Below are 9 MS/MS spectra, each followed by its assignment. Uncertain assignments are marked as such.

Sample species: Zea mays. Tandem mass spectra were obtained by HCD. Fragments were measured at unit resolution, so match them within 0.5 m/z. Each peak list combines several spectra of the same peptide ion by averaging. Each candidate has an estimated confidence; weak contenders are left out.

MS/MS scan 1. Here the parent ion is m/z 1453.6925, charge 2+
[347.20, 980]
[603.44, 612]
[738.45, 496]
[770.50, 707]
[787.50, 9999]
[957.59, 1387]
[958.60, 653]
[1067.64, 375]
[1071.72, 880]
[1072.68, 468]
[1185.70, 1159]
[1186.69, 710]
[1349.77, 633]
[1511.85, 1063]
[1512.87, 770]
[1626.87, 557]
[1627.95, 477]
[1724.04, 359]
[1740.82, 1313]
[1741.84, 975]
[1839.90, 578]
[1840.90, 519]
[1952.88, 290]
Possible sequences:
1) LMFAQFSELVNDYYNNGLPSNLSGGR | 90%
PTMs: none
Chemical formula: C129H192N34O41S
Fragment assignments:
603.44: y6
738.45: b6
770.50: y8-NH3
787.50: y8
957.59: y10
958.60: y10 iso1
1067.64: b9
1071.72: y11
1072.68: y11 iso1
1185.70: y12
1186.69: y12 iso1
1511.85: y14
1512.87: y14 iso1
1626.87: y15
1627.95: y15 iso1
1740.82: y16
1741.84: y16 iso1
1839.90: y17
1840.90: y17 iso1

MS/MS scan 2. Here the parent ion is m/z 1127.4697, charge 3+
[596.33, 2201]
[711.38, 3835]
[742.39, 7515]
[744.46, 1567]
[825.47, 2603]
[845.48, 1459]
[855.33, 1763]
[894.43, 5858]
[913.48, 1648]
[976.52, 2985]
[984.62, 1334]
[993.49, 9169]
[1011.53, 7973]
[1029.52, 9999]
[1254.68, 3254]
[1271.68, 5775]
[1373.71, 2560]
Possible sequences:
1) NNHTEDGGSVFIGEDTYN(+0.98)GSQQGTESEDYTK | 65%
2) NNHTEDGGSVFIGEDTYNGSQ(+0.98)QGTESEDYTK | 10%
3) NNHTEDGGSVFIGEDTYNGSQQ(+0.98)GTESEDYTK | 5%
4) N(+0.98)NHTEDGGSVFIGEDTYNGSQQGTESEDYTK | 5%
Fragment assignments, assuming the first:
596.33: b5
711.38: b6
742.39: y6
825.47: b8
845.48: y15-H2O++
894.43: b9-H2O
976.52: b18++
993.49: b10-H2O
1011.53: b10
1029.52: y9
1254.68: b12-NH3
1271.68: b12

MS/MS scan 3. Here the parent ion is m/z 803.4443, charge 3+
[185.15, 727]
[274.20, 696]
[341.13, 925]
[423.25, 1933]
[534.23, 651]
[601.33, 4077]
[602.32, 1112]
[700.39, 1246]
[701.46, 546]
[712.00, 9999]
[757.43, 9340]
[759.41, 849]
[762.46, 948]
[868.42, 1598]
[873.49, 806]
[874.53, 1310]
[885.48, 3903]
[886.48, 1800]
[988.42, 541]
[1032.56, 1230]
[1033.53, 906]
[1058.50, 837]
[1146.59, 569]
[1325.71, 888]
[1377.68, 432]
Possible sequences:
1) PLVIQLPIGSEDNFQGVVDLVR | 90%
PTMs: none
Chemical formula: C109H178N28O33
Fragment assignments:
185.15: y3-H2O++
274.20: y2
423.25: b4
534.23: b5-NH3
601.33: y5
602.32: y5 iso1
700.39: y6
701.46: y6 iso1
757.43: y7
762.46: b14++
868.42: y8-NH3
874.53: b8
885.48: y8
886.48: y8 iso1
1032.56: y9
1033.53: y9 iso1
1146.59: y10

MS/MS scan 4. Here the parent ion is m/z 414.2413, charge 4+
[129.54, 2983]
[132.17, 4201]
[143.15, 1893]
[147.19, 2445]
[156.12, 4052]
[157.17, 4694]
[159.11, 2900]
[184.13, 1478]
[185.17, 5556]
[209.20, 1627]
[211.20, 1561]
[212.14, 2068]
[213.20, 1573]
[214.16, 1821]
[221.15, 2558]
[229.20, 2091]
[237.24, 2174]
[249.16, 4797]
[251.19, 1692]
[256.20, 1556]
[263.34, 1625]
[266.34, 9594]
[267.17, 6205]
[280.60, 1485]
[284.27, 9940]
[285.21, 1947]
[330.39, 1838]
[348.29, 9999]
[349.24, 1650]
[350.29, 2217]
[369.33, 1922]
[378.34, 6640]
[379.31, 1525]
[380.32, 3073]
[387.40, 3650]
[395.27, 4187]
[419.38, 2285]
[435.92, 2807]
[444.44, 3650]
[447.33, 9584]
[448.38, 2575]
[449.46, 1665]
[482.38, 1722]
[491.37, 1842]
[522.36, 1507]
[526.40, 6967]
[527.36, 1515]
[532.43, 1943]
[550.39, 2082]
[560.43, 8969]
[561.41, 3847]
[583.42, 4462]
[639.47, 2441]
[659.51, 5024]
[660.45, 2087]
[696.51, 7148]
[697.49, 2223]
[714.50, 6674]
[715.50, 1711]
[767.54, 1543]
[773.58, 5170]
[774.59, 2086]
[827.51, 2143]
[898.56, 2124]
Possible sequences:
1) PLHVLVNNAGLLEHK | 99%
PTMs: none
Chemical formula: C75H124N22O20
Fragment assignments:
147.19: y1
211.20: b2
266.34: y2-H2O
284.27: y2
348.29: b3
387.40: b7++
419.38: a4
444.44: b8++
447.33: b4
448.38: b4 iso1
526.40: y4
527.36: y4 iso1
532.43: a5
560.43: b5
561.41: b5 iso1
639.47: y5
659.51: b6
660.45: b6 iso1
696.51: y6
697.49: y6 iso1
767.54: y7
773.58: b7
774.59: b7 iso1

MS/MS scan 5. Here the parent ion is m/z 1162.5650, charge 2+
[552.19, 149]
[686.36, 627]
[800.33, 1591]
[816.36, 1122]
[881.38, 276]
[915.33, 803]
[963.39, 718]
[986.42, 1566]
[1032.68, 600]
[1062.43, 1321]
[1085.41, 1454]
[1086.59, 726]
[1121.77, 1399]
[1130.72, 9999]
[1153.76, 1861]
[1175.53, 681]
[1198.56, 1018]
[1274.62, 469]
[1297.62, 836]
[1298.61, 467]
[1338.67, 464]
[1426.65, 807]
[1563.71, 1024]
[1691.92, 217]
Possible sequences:
1) LM(+15.99)ENEKHEVIVADNFFTGSK | 99%
PTMs: oxidation on M2
Chemical formula: C102H158N26O34S
Fragment assignments:
686.36: y6
800.33: y7
881.38: b7-NH3
915.33: y8
986.42: y9
1032.68: y18++
1085.41: y10
1086.59: y10 iso1
1153.76: precursor-H2O++
1198.56: y11
1297.62: y12
1298.61: y12 iso1
1338.67: b11
1426.65: y13
1563.71: y14
1691.92: y15

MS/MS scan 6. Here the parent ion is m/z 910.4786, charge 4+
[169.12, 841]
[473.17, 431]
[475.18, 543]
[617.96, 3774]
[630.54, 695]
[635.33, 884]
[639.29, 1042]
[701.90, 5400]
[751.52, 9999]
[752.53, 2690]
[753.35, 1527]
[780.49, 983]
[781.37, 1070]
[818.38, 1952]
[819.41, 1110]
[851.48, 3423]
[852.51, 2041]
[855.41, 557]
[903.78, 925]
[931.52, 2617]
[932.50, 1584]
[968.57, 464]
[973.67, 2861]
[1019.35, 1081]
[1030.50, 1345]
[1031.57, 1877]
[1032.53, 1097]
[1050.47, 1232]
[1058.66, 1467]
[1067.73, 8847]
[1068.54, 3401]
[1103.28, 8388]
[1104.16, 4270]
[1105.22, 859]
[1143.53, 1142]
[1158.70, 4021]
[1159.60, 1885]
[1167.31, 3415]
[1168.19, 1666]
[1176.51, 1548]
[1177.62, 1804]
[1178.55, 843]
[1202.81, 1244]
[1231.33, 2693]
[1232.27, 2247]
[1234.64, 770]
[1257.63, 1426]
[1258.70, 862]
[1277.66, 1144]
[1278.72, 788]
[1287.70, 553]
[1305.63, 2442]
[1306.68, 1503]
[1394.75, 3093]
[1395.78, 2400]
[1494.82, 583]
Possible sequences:
1) LVSFHPVAPTQGAQASTSEVHVHN(+0.98)LVIEQSLVSR | 55%
2) LVSFHPVAPTQGAQ(+0.98)ASTSEVHVHNLVIEQSLVSR | 25%
3) LVSFHPVAPTQ(+0.98)GAQASTSEVHVHNLVIEQSLVSR | 15%
4) LVSFHPVAPTQGAQASTSEVHVHNLVIEQ(+0.98)SLVSR | 5%
Fragment assignments, assuming the first:
475.18: b9++
617.96: b12++
780.49: b7
818.38: y7
819.41: y7 iso1
851.48: b8
852.51: b8 iso1
903.78: b26+++
931.52: y8
932.50: y8 iso1
1019.35: y29+++
1030.50: y9
1031.57: b10-H2O
1032.53: b10-H2O iso1
1067.73: y19++
1103.28: y20++
1143.53: y10
1158.70: y21-H2O++
1167.31: y21++
1177.62: b11
1178.55: b11 iso1
1234.64: b12
1258.70: y11
1277.66: a13
1287.70: b13-H2O
1305.63: b13 or b25++
1394.75: y26++
1395.78: y12
1494.82: y13

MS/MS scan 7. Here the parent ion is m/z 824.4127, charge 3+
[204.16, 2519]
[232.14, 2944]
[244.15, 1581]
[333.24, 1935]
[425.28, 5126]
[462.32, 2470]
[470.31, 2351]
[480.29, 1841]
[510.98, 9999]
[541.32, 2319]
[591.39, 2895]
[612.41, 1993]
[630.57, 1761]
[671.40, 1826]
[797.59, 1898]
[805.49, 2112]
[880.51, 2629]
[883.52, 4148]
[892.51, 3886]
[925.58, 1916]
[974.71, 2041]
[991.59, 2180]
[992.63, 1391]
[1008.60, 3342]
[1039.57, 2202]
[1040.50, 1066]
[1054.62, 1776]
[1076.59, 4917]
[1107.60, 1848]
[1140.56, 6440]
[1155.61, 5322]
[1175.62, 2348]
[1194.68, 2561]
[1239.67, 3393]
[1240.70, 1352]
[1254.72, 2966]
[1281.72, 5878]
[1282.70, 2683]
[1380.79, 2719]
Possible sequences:
1) M(+15.99)ADTVHLVHAVSSVQNEIVYDK | 99%
PTMs: oxidation on M1
Chemical formula: C107H171N29O36S
Fragment assignments:
244.15: y2-H2O
425.28: y3
510.98: b9++
612.41: b17+++
630.57: b12-H2O++
671.40: b6
880.51: y7
883.52: b8
974.71: b18++
991.59: y8-NH3
992.63: y8-NH3 iso1
1008.60: y8
1107.60: y9
1194.68: y10
1281.72: y11
1282.70: y11 iso1
1380.79: y12

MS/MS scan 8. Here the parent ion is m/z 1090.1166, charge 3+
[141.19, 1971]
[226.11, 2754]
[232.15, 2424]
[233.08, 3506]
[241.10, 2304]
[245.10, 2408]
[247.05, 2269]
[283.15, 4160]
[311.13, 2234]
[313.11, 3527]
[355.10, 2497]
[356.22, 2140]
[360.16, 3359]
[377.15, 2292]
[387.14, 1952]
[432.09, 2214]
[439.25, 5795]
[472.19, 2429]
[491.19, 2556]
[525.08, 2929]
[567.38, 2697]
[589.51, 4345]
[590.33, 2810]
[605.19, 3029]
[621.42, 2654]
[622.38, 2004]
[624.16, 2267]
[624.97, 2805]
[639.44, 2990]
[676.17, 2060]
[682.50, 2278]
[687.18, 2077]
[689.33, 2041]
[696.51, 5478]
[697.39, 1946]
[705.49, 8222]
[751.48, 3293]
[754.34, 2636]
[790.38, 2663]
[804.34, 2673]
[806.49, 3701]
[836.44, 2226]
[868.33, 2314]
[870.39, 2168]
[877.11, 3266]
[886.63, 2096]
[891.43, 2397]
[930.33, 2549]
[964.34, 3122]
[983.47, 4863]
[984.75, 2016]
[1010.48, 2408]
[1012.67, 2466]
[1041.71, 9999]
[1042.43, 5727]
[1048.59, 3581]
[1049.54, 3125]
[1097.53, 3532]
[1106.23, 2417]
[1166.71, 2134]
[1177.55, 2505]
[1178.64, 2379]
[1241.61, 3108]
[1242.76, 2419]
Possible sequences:
1) M(+15.99)YQGAGEDMGGAGGMDEDAPAGSGGPGPKIEEVD | 90%
PTMs: oxidation on M1
Chemical formula: C132H202N36O55S3
Fragment assignments:
233.08: y2
283.15: a2
311.13: b2
439.25: b3
491.19: y4
621.42: y13++ or b13++
624.16: b6
705.49: y15++
868.33: b8
930.33: b19++
983.47: y9
1097.53: y11
1241.61: y13
1242.76: y13 iso1

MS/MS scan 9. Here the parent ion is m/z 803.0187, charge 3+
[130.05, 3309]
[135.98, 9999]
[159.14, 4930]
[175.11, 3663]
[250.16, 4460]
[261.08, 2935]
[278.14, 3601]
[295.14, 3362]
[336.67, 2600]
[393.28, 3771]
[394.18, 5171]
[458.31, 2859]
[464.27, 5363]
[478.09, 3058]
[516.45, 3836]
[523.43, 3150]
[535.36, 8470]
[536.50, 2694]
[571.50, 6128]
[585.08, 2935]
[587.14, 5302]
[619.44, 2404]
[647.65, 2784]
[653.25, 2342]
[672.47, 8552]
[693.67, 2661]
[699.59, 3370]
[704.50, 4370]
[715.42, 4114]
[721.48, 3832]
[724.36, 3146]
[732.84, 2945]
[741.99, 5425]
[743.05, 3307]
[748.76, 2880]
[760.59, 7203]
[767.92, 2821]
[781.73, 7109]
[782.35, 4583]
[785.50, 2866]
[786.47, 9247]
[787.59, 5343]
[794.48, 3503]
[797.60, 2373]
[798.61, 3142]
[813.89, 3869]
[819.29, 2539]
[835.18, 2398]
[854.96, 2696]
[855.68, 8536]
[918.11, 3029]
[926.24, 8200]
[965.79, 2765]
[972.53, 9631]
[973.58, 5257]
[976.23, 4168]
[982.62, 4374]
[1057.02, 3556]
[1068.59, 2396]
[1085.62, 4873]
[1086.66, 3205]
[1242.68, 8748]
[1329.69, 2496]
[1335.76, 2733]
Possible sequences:
1) M(+15.99)M(+15.99)YVHSYQSYLWNHAASMR | 99%
PTMs: oxidation on M1 and oxidation on M2
Chemical formula: C106H151N29O30S3
Fragment assignments:
159.14: immonium W
175.11: y1
295.14: b2
336.67: y6++
393.28: y3
458.31: b3
464.27: y4
535.36: y5
536.50: y5 iso1
653.25: b10-H2O++ or b10-NH3++
672.47: y6
732.84: y12++
786.47: y7
787.59: y7 iso1
813.89: y13++
926.24: y15++
972.53: y8
973.58: y8 iso1
1057.02: y17++
1068.59: y9-NH3
1085.62: y9
1086.66: y9 iso1
1335.76: y11